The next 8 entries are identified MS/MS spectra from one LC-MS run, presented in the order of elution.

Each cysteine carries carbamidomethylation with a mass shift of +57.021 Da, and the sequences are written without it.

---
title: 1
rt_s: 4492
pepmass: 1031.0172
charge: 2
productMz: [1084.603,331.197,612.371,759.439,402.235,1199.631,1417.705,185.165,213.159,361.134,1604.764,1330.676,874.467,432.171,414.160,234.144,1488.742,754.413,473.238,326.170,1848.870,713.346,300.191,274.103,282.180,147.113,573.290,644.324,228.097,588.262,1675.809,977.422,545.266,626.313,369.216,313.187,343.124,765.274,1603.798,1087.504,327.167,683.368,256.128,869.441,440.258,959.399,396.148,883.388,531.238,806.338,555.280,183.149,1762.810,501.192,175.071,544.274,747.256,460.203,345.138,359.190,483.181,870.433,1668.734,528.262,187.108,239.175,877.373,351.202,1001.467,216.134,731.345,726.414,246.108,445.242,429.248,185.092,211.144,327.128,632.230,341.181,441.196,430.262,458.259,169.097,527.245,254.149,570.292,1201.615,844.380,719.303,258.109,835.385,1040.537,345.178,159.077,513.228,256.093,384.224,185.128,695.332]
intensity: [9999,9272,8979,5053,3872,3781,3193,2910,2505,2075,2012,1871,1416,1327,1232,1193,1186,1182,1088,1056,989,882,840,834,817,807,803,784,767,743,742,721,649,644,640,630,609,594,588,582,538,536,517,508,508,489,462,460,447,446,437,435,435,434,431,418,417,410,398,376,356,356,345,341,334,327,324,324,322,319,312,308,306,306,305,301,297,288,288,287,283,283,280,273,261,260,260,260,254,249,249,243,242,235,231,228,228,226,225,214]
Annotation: 147.113 (y1); 234.144 (y2); 331.197 (y3); 402.235 (y4); 612.371 (y6); 759.439 (y7); 874.467 (y8); 1084.603 (y10); 1199.631 (y11); 1330.676 (y12); 1417.705 (y13); 1488.742 (y14); 1848.870 (y18); 213.159 (b2); 300.191 (b3); 458.259 (b5); 573.290 (b6); 644.324 (b7); 977.422 (b10); 216.134 (y2-H2O); 313.187 (y3-H2O); 384.224 (y4-H2O); 282.180 (b3-H2O); 369.216 (b4-H2O); 555.280 (b6-H2O); 626.313 (b7-H2O); 713.346 (b8-H2O); 844.380 (b9-H2O); 185.165 (a2); 159.077 (int. SA); 169.097 (int. AP); 175.071 (int. SS); 183.149 (int. PI-CO); 185.092 (int. PS); 185.128 (int. IA); 187.108 (int. VS); 211.144 (int. PI); 228.097 (int. SSA-H2O); 246.108 (int. SSA); 256.093 (int. SAD-H2O); 256.128 (int. APS); 258.109 (int. ADA); 274.103 (int. SAD); 326.170 (int. DPI); 345.138 (int. SADA); 345.178 (int. VSSA); 361.134 (int. SSAD); 429.248 (int. FPIA); 441.196 (int. DPID); 473.238 (int. PIDF); 570.292 (int. PIDFP)
Call: IVSSADASMDPIDFPIAPSK
Conf.: 99%
Also possible: none
Observed mass: 2060.020 Da

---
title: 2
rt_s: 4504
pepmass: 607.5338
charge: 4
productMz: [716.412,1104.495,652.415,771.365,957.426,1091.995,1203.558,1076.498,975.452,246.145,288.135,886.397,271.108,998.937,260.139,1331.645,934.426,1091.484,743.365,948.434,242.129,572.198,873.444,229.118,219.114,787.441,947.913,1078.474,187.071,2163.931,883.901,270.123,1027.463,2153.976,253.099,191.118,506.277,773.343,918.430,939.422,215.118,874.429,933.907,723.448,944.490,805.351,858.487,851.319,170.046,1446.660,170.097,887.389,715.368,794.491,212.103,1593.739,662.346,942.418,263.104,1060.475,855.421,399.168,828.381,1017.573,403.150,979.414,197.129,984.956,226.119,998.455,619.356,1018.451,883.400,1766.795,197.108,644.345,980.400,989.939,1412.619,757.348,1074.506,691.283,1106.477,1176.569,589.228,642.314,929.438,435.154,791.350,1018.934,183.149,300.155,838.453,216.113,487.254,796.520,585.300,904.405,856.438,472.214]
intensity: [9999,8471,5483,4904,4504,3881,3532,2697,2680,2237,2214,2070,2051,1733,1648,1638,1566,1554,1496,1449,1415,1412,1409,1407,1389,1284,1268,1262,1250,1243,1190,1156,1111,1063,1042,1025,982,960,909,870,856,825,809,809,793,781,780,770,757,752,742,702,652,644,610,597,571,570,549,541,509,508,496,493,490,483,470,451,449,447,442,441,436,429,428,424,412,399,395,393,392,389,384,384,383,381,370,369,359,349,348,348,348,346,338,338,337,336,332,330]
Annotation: 246.145 (y2); 288.135 (b2); 589.228 (b5); 851.319 (b7); 979.414 (b8); 1078.474 (b9); 998.455 (b17^2); 1091.484 (b19^2); 229.118 (y2-NH3); 1331.645 (y12-H2O); 270.123 (b2-H2O); 399.168 (b3-H2O); 1060.475 (b9-H2O); 989.939 (b17-NH3^2); 1018.451 (b18-NH3^2); 2163.931 (b19-H2O); 260.139 (a2); 1091.995 (b19^2+i)
Call: WTEGDFDKVFADGREELGEIN
Conf.: 90%
Also possible: none
Observed mass: 2426.106 Da
Further peaks fit a co-eluting peptide: FATASALAASAAAPLLM(ox)AR/3 at m/z 607.33, with 219.114 (b2); 506.277 (y4); 619.356 (y5); 662.346 (b7); 716.412 (y6); 858.487 (y8)

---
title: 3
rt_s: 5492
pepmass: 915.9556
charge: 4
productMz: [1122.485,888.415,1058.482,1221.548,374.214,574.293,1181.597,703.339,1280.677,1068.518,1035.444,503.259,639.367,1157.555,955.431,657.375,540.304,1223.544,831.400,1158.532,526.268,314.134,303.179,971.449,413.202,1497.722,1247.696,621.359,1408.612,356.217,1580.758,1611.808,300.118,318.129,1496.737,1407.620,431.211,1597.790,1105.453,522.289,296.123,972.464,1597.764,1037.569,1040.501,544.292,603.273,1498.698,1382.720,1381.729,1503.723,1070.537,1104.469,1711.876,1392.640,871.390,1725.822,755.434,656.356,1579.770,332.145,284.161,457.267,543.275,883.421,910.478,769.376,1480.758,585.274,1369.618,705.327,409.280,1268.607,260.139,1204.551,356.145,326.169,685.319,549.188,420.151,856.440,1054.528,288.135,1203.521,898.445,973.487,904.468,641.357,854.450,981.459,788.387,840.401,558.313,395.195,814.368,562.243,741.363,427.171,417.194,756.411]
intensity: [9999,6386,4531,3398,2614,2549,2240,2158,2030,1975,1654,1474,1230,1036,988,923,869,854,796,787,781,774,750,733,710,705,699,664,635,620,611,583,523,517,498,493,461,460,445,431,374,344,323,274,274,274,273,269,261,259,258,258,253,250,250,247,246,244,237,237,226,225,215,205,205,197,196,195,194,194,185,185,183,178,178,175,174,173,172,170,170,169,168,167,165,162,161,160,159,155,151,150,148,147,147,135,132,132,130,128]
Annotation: 303.179 (y2); 374.214 (y3); 503.259 (y4); 574.293 (y5); 703.339 (y6); 831.400 (y7); 888.415 (y8); 1035.444 (y9); 1122.485 (y10); 1221.548 (y11); 1407.620 (y12); 356.217 (b3); 457.267 (b4); 558.313 (b5); 657.375 (b6); 1611.808 (b15); 1579.770 (b29^2); 685.319 (y6-H2O); 814.368 (y7-NH3); 871.390 (y8-NH3); 971.449 (y9-CH4SO); 1058.482 (y10-CH4SO); 1104.469 (y10-H2O); 1105.453 (y10-NH3); 1157.555 (y11-CH4SO); 540.304 (b5-H2O); 639.367 (b6-H2O); 910.478 (b17-H2O^2); 260.139 (int. TW-CO); 288.135 (int. TW); 300.118 (int. TDT-H2O); 314.134 (int. ETT-H2O); 318.129 (int. TDT); 326.169 (int. VPE); 332.145 (int. ETT); 356.145 (int. PEE); 417.194 (int. VTDT); 420.151 (int. SM(ox)GQ); 431.211 (int. ETTV); 1408.612 (y12+i)
Call: LIETTVPEEAVKDADILVTDTWVSM(ox)GQEAEAQR
Conf.: 99%
Also possible: none
Observed mass: 3659.793 Da

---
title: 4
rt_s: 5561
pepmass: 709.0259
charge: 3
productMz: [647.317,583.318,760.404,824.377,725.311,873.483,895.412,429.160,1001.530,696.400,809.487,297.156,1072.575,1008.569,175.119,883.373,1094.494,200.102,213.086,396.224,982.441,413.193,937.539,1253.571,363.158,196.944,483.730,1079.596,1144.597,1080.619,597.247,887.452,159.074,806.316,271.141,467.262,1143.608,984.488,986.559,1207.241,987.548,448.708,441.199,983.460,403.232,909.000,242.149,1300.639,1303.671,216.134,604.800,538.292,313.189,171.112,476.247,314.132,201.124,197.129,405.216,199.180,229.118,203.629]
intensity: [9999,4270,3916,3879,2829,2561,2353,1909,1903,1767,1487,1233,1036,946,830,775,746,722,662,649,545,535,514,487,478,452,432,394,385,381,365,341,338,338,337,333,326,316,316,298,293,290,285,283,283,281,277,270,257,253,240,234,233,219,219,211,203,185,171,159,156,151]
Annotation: 175.119 (y1); 403.232 (y3); 647.317 (y5); 760.404 (y6); 873.483 (y7); 1001.530 (y8); 1072.575 (y9); 1143.608 (y10); 159.074 (b2); 883.373 (b9); 982.441 (b10); 583.318 (y5-CH4SO); 696.400 (y6-CH4SO); 809.487 (y7-CH4SO); 937.539 (y8-CH4SO); 242.149 (int. VAA); 271.141 (int. AAQ); 297.156 (int. PAQ); 314.132 (int. PDT); 396.224 (int. PAQV); 429.160 (int. PDTD); 467.262 (int. PAQVA); 538.292 (int. PAQVAA); 597.247 (int. PDTDPA)
Call: SAPDTDPAQVAAQIIPM(ox)LDR
Conf.: 99%
Also possible: none
Observed mass: 2124.056 Da

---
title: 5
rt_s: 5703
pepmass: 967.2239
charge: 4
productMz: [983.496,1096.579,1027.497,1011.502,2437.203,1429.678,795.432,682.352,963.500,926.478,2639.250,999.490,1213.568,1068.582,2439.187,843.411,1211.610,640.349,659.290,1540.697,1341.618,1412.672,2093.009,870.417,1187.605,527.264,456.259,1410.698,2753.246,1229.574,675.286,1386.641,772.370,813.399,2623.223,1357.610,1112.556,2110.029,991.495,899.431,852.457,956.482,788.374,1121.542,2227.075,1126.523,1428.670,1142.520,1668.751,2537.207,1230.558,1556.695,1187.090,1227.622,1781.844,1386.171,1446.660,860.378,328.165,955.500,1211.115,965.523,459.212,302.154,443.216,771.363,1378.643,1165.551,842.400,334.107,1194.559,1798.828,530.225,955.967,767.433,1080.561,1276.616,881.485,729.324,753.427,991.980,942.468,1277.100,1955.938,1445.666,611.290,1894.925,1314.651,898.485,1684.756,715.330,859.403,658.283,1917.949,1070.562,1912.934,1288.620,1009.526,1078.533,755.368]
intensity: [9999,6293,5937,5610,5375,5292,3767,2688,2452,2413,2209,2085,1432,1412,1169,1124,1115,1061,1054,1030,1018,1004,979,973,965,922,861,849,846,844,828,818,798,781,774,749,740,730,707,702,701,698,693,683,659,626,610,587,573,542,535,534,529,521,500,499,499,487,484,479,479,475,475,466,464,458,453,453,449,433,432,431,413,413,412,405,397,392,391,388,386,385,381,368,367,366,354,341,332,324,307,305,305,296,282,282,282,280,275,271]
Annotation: 459.212 (y3); 675.286 (y5); 788.374 (y6); 859.403 (y7); 1027.497 (y9); 1142.520 (y10); 1229.574 (y11); 1357.610 (y12); 1428.670 (y13); 1556.695 (y14); 1684.756 (y15); 899.431 (y16^2); 955.967 (y17^2); 991.495 (y18^2); 2110.029 (y19); 2437.203 (y22); 1276.616 (y23^2); 2639.250 (y24); 456.259 (b4); 682.352 (b6); 795.432 (b7); 926.478 (b8); 983.496 (b9); 1096.579 (b10); 1227.622 (b11); 1314.651 (b12); 1429.678 (b13); 813.399 (b15^2); 1955.938 (b18); 611.290 (y5-CH4SO); 963.500 (y9-CH4SO); 1165.551 (y11-CH4SO); 2093.009 (y19-NH3); 2753.246 (y25-NH3); 1412.672 (b13-NH3); 755.368 (b14-NH3^2); 870.417 (b16-NH3^2); 1211.115 (b22-NH3^2); 898.485 (a8); 955.500 (a9); 1068.582 (a10); 302.154 (int. IMG); 334.107 (int. MSD); 527.264 (int. PVMQA); 640.349 (int. PVMQAI); 1211.610 (b22-NH3^2+i)
Call: LARDPEIMGIMSDPVMQAILQQAQSDPAALSEHM(ox)R
Conf.: 99%
Also possible: none
Observed mass: 3864.866 Da

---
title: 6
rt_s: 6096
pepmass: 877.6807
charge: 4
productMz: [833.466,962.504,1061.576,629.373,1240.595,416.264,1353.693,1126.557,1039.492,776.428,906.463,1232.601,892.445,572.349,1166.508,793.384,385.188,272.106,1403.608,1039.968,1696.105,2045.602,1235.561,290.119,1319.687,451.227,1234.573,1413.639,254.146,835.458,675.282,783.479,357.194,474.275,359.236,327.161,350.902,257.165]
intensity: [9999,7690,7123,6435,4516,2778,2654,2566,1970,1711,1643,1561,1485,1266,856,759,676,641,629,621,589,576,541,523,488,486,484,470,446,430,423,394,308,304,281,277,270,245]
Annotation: 359.236 (y3); 416.264 (y4); 572.349 (y6); 629.373 (y7); 776.428 (y8); 833.466 (y9); 962.504 (y10); 1061.576 (y11); 675.282 (b7)
Call: GLGGGM(ox)WWESSADKEGPDSLIGTVVEGFGGVGALR
Conf.: 90%
Also possible: none
Observed mass: 3506.694 Da

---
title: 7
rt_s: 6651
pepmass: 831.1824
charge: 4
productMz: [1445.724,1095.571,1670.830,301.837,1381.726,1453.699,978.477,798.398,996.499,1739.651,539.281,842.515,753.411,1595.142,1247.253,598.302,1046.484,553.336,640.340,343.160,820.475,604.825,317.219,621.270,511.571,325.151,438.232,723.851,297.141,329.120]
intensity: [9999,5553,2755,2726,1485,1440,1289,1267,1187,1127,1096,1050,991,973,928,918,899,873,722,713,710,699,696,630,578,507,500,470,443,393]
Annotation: 317.219 (y3); 842.515 (y8); 1445.724 (y13); 1670.830 (y15); 343.160 (b4); 798.398 (b9); 996.499 (b11); 1095.571 (b12); 1381.726 (y13-CH4SO); 325.151 (b4-H2O); 438.232 (b5-H2O); 978.477 (b11-H2O); 553.336 (int. PTVLAA)
Call: EGGVLGDVAPTVLAAMGLPQPEEM(ox)TGQNLLVKA
Conf.: 90%
Also possible: none
Observed mass: 3320.700 Da

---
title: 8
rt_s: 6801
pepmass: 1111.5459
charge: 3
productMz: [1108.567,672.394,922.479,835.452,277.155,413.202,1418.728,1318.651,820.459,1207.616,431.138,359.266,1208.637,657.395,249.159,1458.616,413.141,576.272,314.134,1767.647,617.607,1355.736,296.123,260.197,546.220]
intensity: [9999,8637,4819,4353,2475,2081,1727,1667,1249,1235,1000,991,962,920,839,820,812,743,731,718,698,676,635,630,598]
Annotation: 260.197 (y2); 359.266 (y3); 672.394 (y6); 835.452 (y7); 922.479 (y8); 1108.567 (y9); 1207.616 (y10); 277.155 (b2); 657.395 (b6); 820.459 (b7); 1318.651 (b13); 249.159 (a2); 296.123 (int. PSE-H2O); 314.134 (int. PSE); 413.202 (int. PSEV); 431.138 (int. EDAD)
Call: YLIGPIYSEGGPAVEDADMFVWSYPSEVLK
Conf.: 90%
Also possible: none
Observed mass: 3331.616 Da

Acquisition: Material from Sordaria macrospora was analysed. Recorded for this sample: strain: R19027 (wild type); genotype: wild type; genome: PRJNA391581; material: mycelium; time: 7 days; medium: BMM liquid medium; method: trypsin digestion, pH 8. Digestion protease: trypsin.